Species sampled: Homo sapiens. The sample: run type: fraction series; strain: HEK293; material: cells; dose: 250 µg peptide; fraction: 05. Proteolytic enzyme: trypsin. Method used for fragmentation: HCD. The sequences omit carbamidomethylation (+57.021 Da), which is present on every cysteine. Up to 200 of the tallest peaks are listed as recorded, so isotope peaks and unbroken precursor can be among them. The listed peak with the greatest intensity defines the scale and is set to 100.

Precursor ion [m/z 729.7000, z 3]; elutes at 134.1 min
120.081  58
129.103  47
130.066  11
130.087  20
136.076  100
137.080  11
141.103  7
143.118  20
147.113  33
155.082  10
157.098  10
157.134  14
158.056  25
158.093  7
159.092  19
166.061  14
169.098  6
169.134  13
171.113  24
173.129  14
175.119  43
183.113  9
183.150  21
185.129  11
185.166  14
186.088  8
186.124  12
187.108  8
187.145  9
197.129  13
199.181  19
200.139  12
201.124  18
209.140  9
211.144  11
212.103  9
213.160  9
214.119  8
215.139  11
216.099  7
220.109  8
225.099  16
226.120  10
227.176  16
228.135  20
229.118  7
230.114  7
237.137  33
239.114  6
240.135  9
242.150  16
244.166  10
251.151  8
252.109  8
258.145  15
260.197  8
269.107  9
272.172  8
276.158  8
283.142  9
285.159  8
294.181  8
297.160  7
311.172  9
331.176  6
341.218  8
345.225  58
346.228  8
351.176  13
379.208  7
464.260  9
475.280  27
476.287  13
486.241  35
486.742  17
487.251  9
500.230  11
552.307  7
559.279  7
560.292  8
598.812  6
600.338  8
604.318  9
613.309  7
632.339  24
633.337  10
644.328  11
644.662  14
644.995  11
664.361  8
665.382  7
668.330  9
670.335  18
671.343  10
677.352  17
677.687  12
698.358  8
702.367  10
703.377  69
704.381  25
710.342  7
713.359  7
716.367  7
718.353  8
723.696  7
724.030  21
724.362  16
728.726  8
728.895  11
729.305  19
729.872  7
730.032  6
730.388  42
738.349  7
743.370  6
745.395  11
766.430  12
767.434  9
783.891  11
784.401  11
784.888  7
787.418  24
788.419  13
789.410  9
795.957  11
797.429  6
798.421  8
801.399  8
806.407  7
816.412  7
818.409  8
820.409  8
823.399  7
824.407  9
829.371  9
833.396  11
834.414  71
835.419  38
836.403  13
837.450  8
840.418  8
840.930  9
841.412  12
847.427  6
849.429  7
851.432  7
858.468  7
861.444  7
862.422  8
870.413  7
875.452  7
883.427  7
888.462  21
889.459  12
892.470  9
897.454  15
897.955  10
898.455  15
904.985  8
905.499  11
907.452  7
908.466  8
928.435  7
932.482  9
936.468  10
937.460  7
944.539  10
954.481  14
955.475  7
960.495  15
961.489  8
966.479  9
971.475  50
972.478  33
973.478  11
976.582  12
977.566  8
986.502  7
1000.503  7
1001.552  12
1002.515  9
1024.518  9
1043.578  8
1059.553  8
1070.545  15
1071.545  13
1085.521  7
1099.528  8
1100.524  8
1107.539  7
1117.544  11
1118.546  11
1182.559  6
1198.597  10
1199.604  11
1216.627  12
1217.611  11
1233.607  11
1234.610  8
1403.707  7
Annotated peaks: [(175.12, "y1 +R"), (345.23, "y3 +GL"), (632.34, "y6 +TAD"), (703.38, "y7 +A"), (834.41, "y8 +M"), (971.48, "y9 +H"), (486.24, "y9++"), (1070.55, "y10 +V"), (1233.61, "y11 +Y"), (1403.71, "y13 +GL"), (702.37, "y13++"), (783.89, "y14++ +Y"), (897.45, "y16++ +NI"), (644.33, "y17+++ +H"), (677.35, "y18+++ +V"), (954.48, "b8"), (1117.54, "b9 +Y"), (158.09, "y1-NH3"), (816.41, "y8-H2O"), (936.47, "b8-H2O"), (1099.53, "b9-H2O"), (1198.60, "b10-H2O"), (668.33, "b11-H2O++"), (229.12, "a2"), (723.70, "parent-H2O+++"), (351.18, "internal-VHN"), (464.26, "internal-VHNI"), (136.08, "immonium Y"), (137.08, "immonium Y 13C"), (346.23, "y3 13C"), (486.74, "y9++ 13C"), (633.34, "y6 13C"), (644.66, "y17+++ 13C"), (645.00, "y17+++ 13C2"), (677.69, "y18+++ 13C"), (704.38, "y7 13C"), (835.42, "y8 13C"), (897.96, "y16++ 13C"), (898.46, "y16++ 13C2"), (972.48, "y9 13C"), (973.48, "y9 13C2"), (1071.55, "y10 13C"), (1100.52, "b9-H2O 13C"), (1118.55, "b9 13C"), (1199.60, "b10-H2O 13C"), (1234.61, "y11 13C")]
Peptide: (+42.01)-DVHNIYGLYVHMATADGLR
Confidence in the match: probable, 90%
Modified residues: acetylation on the N-terminus
Chemical formula: C97H147N27O29S
Matched intensity: 35%
Taxon: Homo sapiens